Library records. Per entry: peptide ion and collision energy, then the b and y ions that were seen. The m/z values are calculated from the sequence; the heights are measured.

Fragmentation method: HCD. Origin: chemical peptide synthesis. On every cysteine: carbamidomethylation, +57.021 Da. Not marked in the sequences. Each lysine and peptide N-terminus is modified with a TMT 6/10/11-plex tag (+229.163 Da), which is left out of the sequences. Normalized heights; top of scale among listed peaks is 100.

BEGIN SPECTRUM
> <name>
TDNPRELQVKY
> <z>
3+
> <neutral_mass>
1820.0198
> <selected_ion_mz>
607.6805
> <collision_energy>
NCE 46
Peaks
182.081|1 = y1,
331.218|13 = b1,
407.224|5 = b5^2+,
446.245|100 = b2,
471.746|4 = b6^2+,
528.288|4 = b7^2+,
539.339|38 = y2,
560.288|85 = b3,
592.317|10 = b8^2+,
631.377|4 = y8^2+,
638.407|18 = y3,
641.851|3 = b9^2+,
657.341|7 = b4,
688.398|4 = y9^2+,
766.466|9 = y4,
879.550|6 = y5,
942.484|3 = b6,
1008.593|5 = y6,
1055.568|6 = b7,
1183.627|3 = b8,
1282.695|2 = b9
END SPECTRUM

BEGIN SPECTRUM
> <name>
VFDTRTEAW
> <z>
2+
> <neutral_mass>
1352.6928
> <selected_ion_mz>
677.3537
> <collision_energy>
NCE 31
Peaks
205.097|10 = y1,
276.134|4 = y2,
329.239|11 = b1,
424.745|5 = b5^2+,
475.269|2 = b6^2+,
476.307|4 = b2,
539.790|15 = b7^2+,
575.309|8 = b8^2+,
591.334|89 = b3,
662.326|1 = y5,
692.382|3 = b4,
763.373|100 = y6,
878.400|3 = y7,
1025.469|16 = y8,
1149.610|1 = b8
END SPECTRUM

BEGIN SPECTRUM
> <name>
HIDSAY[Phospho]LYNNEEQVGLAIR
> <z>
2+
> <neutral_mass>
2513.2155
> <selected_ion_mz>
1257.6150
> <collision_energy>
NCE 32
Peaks
175.119|29 = y1,
288.203|5 = y2,
359.240|14 = y3,
367.229|73 = b1,
480.313|45 = b2,
529.346|23 = y5,
595.340|100 = b3,
628.414|10 = y6,
682.372|15 = b4,
753.409|14 = b5,
756.473|17 = y7,
885.515|16 = y8,
996.439|13 = b6,
1014.558|9 = y9,
1109.523|8 = b7,
1128.601|10 = y10,
1242.644|12 = y11,
1272.586|5 = b8,
1386.629|6 = b9,
1405.707|12 = y12,
1518.791|11 = y13,
1919.890|9 = y16
END SPECTRUM